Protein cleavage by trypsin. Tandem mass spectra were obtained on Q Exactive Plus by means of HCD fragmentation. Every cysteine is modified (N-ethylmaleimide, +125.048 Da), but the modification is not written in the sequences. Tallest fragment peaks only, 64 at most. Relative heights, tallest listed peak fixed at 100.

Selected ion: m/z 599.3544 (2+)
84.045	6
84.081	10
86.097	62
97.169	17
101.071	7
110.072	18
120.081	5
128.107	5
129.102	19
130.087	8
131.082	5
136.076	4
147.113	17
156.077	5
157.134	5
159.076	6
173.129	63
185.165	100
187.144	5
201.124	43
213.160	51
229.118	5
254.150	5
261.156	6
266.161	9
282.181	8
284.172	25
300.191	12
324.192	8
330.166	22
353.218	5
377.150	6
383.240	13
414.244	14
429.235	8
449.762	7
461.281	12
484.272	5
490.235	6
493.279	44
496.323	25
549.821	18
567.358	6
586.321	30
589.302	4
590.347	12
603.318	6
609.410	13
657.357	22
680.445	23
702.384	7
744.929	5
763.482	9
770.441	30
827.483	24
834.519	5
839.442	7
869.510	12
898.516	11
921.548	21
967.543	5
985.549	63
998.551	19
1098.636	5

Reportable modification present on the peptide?
Yes, this peptide has oxidation on M5.

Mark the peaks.
  147.113 y1
  284.172 y2
  383.240 y3
  496.323 y4
  609.410 y5
  680.445 y6
  827.483 y7
  414.244 y7^2
  898.516 y8
  449.762 y8^2
  985.549 y9
  493.279 y9^2
  1098.636 y10
  549.821 y10^2
  213.160 b2
  300.191 b3
  589.302 b6
  702.384 b7
  129.102 y1-H2O
  130.087 y1-NH3
  266.161 y2-H2O
  763.482 y7-CH4SO
  834.519 y8-CH4SO
  921.548 y9-CH4SO
  967.543 y9-H2O
  461.281 y9-CH4SO^2
  484.272 y9-H2O^2
  282.181 b3-H2O
  353.218 b4-H2O
  185.165 a2
  567.358 precursor-CH4SO^2
  590.347 precursor-H2O^2
  131.082 int. SA-CO
  159.076 int. SA
  377.150 int. SAM(+15.99)A
  84.081 Imm-K-NH3
  86.097 Imm-L/I
  110.072 Imm-H

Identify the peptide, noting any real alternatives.
VLSAM(+15.99)AIIVHK (prob. 99%)
Probably mixed in: TVEVLAPEVNK, charge 2, m/z 599.84; its peaks: b2 201.124, y2 261.156, b3 330.166, b4 429.235, y5 586.321, y6 657.357, y7 770.441, y8 869.510, y9 998.551